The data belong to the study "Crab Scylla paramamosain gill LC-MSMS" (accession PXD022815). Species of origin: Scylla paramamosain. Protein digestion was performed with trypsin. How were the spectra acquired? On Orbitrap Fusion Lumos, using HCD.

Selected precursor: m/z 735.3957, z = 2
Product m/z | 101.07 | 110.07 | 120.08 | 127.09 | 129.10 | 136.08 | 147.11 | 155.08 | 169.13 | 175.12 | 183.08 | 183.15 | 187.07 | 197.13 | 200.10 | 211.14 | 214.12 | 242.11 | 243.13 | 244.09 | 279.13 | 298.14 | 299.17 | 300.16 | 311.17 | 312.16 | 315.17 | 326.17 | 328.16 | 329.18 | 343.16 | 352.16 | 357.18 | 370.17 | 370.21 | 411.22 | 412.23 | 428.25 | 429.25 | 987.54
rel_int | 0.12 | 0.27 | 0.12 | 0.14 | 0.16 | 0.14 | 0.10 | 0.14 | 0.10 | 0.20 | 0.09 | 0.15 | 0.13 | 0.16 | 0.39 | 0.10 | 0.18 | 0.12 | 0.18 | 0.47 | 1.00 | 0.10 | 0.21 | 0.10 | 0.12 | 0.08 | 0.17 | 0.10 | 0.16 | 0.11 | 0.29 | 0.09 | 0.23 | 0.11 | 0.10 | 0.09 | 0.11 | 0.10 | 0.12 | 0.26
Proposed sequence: LPGSQPVETLDSVK
Probability: 0.60
Neutral mass: 1468.777 Da
Fragment annotation:
  147.11 y1
  987.54 y9
  211.14 b2
  129.10 y1-H2O
  183.15 a2
  101.07 Imm-Q